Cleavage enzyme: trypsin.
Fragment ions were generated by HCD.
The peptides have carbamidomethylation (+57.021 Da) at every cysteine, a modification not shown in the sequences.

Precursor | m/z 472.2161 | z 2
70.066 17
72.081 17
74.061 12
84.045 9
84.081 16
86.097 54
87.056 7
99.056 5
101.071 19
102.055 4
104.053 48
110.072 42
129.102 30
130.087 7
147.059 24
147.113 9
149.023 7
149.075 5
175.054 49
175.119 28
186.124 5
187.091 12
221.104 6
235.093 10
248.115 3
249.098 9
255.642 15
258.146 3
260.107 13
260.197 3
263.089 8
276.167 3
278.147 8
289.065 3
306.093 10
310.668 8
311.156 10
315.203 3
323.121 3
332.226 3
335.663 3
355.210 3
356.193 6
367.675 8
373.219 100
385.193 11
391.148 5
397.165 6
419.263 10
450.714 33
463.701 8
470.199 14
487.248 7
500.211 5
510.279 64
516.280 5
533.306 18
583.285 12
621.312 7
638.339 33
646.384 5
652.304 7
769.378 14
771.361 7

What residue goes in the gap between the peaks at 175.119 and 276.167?
The peaks are 101.048 apart, matching threonine (T) with residue mass 101.048.

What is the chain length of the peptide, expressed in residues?
Residues: 7.

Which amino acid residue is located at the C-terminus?
Arginine [R].

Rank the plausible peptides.
* [Carbamyl]-MMQHPTR | firm, 99%

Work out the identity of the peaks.
70.066 -> immonium P, 74.061 -> immonium T, 84.045 -> immonium Q-NH3, 101.071 -> immonium Q, 104.053 -> immonium M, 110.072 -> immonium H, 147.059 -> a1, 175.054 -> b1, 175.119 -> y1, 255.642 -> y4 2+, 260.107 -> internal MQ, 276.167 -> y2, 306.093 -> b2, 310.668 -> y5-H2O 2+, 311.156 -> y5-NH3 2+, 355.210 -> y3-H2O, 356.193 -> y3-NH3, 373.219 -> y3, 385.193 -> y6 2+, 397.165 -> internal MQH, 463.701 -> precursor-NH3 2+, 510.279 -> y4, 621.312 -> y5-NH3, 638.339 -> y5, 769.378 -> y6

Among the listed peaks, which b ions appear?
b1 and b2.

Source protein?
E3 ubiquitin-protein ligase Arkadia (RNF111, Q6ZNA4), residues 761 to 767.

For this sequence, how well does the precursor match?
Using the theoretical m/z of 472.2155, one obtains an error of +1.3 ppm.

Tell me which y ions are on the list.
y1, y2, y3, y4, y5 and y6.